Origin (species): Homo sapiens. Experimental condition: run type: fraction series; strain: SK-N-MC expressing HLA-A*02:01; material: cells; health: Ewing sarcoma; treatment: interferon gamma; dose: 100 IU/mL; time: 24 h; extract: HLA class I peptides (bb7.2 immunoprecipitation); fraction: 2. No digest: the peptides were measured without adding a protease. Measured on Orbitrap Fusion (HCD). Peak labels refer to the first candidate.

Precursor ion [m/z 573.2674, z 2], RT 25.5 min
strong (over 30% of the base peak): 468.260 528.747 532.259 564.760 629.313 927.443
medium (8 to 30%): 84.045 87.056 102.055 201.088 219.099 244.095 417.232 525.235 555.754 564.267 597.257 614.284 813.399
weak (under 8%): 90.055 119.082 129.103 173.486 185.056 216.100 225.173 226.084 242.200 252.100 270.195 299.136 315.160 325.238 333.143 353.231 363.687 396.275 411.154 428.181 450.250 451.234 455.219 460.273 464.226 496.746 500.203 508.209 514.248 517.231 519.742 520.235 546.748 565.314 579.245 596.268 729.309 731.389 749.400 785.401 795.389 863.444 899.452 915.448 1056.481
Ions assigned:
  90.055 y1+ +A
  219.099 y2+ +E
  333.143 y3+ +N
  517.231 y5+ +PS
  614.284 y6+ +P
  729.309 y7+ +D
  270.195 b2+ +RL
  417.232 b3+ +M(+15.99)
  532.259 b4+ +D
  629.313 b5+ +P
  315.160 b5++
  363.687 b6++ +P
  813.399 b7+ +S
  927.443 b8+ +N
  464.226 b8++
  1056.481 b9+ +E
  528.747 b9++
  201.088 y2-H2O+
  500.203 y5-NH3+
  596.268 y6-H2O+
  597.257 y6-NH3+
  353.231 b3-CH4SO+
  468.260 b4-CH4SO+
  514.248 b4-H2O+
  565.314 b5-CH4SO+
  749.400 b7-CH4SO+
  795.389 b7-H2O+
  863.444 b8-CH4SO+
  455.219 b8-H2O++
  519.742 b9-H2O++
  520.235 b9-NH3++
  242.200 a2+
  785.401 a7+
  899.452 a8+
  564.267 precursor-H2O++
  564.760 precursor-NH3++
  216.100 internal NE-CO
  226.084 internal NE-H2O
  244.095 internal NE
  299.136 internal PSN
  428.181 internal PSNE
  525.235 internal PPSNE
  84.045 imm E-H2O
  87.056 imm N
  102.055 imm E
Putative IDs:
1. RLM(+15.99)DPPSNEA - 99%
Molecular formula: C46H76N14O18S
Error: +1.7 ppm
Backbone bonds with an ion: 8 of 9
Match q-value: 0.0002
Species: Homo sapiens
Measured neutral mass: 1144.520 Da
Order not shown by the fragments: R1-L2